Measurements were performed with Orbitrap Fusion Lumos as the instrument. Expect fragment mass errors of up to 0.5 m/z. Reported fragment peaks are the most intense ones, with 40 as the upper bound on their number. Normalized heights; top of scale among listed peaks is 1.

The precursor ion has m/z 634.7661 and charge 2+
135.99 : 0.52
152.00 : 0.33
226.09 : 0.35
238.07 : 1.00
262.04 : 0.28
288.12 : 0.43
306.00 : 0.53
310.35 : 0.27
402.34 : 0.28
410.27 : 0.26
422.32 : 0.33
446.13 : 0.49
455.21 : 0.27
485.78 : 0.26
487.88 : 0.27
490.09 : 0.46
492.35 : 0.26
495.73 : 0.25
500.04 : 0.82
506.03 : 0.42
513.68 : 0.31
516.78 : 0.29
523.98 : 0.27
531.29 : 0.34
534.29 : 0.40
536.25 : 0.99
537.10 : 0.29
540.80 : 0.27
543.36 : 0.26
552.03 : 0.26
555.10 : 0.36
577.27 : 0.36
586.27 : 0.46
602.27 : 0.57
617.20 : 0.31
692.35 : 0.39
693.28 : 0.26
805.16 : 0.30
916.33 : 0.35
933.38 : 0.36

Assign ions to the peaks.
262.04 is y2 +SR | 490.09 is y4 +NN | 692.35 is y6 +SD | 805.16 is y7 +L | 933.38 is y8 +Q | 495.73 is y9++ +G | 577.27 is b5 | 238.07 is b3-H3PO4 | 446.13 is b4-H2O | 586.27 is p-H3PO4++

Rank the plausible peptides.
{"T[Phospho]PGQLSDNNSR": "very strong"}

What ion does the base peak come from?
The m/z 238.07 peak is b3-H3PO4, meaning the first 3 residues (TPG), charge 1+ after loss of phosphoric acid.

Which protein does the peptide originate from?
Vacuolar protein sorting-associated protein 26B (Vps26b, Q8C0E2), residues 325 to 335.

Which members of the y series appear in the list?
y2, y4, y6, y7, y8 and y9.